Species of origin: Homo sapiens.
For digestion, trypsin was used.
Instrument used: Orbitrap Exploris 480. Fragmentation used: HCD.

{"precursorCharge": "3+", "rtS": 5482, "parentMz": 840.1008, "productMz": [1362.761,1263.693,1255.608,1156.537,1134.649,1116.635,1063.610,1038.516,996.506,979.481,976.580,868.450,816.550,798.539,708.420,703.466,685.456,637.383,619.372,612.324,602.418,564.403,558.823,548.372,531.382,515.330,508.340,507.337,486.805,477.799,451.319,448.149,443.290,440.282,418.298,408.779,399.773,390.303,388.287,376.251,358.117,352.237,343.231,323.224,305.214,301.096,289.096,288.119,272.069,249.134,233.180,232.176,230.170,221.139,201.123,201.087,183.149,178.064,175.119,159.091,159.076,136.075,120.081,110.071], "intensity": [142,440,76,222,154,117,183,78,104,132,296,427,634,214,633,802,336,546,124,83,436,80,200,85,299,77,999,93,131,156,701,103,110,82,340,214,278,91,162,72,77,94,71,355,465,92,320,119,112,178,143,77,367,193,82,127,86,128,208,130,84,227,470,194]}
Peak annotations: 451.319 y1 +K(tmtpro) | 508.340 y2 +G | 637.383 y3 +E | 708.420 y4 +A | 868.450 y5 +C(cam) | 996.506 y6 +Q | 1156.537 y7 +C(cam) | 1255.608 y8 +V | 418.298 b1 +(tmtpro)-L | 531.382 b2 +L | 602.418 b3 +A | 703.466 b4 +T | 816.550 b5 +L | 976.580 b6 +C(cam) | 1063.610 b7 +S | 1134.649 b8 +A | 1263.693 b9 +E | 1362.761 b10 +V | 619.372 y3-18 | 979.481 y6-17 | 685.456 b4-18 | 798.539 b5-18 | 1116.635 b8-18 | 390.303 a1 | 159.076 int. SA | 201.087 int. AE | 288.119 int. SAE | 289.096 int. C(cam)Q | 448.149 int. C(cam)SAE | 305.214 intact tag
Sequences that fit: {"(tmtpro)-LLATLC(cam)SAEVC(cam)QC(cam)AEGK(tmtpro)": "very strong, 99%"}
PTMs: a TMTpro tag on the N-terminus, carbamidomethylation on C6, carbamidomethylation on C11, carbamidomethylation on C13 and a TMTpro tag on K17; Monoisotopic mass: 2517.2886 Da; Precursor error: -3.2 ppm; Intensity explained: 65%; Order not fixed by the main ion series: none